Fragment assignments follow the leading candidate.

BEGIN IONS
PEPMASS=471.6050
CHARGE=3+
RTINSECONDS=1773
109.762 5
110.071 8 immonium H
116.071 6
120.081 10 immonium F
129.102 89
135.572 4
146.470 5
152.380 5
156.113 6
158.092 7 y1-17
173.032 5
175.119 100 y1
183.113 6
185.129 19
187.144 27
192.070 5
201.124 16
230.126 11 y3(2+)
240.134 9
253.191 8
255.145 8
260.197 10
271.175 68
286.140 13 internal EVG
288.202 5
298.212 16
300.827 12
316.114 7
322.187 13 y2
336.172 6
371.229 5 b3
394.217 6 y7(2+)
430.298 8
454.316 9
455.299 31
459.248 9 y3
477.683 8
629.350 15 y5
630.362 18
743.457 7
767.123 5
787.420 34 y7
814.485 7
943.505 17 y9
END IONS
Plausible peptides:
1. LKEVGVGTGLHFR | secure, 98%
Theoretical neutral mass: 1411.7936 Da | Mass error: -0.3 ppm | Intensity explained: 36% | Bond coverage: 7 of 12 | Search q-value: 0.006

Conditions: enzyme=trypsin. MS/MS acquired on Q Exactive HF.